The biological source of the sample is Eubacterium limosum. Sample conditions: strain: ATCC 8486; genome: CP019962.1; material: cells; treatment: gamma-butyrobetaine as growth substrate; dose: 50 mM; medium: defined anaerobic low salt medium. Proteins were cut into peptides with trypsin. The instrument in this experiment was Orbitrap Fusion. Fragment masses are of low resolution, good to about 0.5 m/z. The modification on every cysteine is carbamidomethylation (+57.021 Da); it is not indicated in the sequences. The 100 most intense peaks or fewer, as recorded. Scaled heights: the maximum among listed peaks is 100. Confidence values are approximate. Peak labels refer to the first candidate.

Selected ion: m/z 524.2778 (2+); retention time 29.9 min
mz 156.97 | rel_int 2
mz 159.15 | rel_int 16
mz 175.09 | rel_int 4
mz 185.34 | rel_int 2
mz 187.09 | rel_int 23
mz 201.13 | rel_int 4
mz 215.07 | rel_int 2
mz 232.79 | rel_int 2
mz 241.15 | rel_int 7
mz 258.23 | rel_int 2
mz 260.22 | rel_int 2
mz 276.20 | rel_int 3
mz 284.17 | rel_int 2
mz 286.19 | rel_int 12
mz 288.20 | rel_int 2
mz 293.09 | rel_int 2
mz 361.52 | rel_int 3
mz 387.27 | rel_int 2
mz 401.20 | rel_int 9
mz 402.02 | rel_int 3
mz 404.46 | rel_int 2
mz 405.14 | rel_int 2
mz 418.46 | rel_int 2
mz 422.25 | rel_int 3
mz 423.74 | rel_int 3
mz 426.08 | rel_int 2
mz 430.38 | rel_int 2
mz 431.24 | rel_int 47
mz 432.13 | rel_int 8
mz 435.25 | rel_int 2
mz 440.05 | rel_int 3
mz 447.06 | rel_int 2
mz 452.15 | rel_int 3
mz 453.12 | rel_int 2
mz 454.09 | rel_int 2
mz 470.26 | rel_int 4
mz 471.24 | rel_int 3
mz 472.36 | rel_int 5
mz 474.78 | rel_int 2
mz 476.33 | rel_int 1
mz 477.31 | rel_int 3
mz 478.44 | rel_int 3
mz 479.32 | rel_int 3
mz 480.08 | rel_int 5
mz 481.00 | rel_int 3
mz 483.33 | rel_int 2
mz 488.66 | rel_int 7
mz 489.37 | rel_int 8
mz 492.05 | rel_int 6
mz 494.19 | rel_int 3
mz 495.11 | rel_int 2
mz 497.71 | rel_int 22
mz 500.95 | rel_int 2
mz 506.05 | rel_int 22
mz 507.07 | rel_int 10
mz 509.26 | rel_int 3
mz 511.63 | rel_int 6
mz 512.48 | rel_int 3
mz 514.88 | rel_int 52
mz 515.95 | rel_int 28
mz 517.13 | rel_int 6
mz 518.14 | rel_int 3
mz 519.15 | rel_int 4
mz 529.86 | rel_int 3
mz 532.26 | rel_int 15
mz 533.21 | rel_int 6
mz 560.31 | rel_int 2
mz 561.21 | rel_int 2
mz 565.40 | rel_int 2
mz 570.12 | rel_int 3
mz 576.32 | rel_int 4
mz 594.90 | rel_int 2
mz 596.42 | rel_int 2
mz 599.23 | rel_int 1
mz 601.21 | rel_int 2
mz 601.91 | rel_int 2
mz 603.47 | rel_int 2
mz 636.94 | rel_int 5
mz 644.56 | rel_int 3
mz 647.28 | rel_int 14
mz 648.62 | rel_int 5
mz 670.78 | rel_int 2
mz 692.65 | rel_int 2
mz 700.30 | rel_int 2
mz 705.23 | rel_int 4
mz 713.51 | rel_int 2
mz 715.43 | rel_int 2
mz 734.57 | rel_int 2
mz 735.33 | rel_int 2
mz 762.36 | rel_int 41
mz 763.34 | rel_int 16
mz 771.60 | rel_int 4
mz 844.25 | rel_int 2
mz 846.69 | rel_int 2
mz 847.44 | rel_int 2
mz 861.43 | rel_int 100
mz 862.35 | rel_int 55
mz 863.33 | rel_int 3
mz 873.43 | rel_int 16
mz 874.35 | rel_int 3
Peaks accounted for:
y1 175.09
y4 532.26
y5 647.28
y6 762.36
y7 861.43
y7²⁺ 431.24
b2 187.09
b3 286.19
b4 401.20
b8 873.43
a2 159.15
prec-H2O²⁺ 514.88
b4 M+1 402.02
y4 M+1 533.21
y6 M+1 763.34
y7 M+1 862.35
b8 M+1 874.35
Leading candidate: SVVDDPFIR 0.99
Modified residues: none; Formula: C47H74N12O15; Calculated monoisotopic mass: 1046.5397 Da; Error: +1.3 ppm; Cleavages seen: 5 of 8; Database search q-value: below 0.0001; Observed mass: 1046.541 Da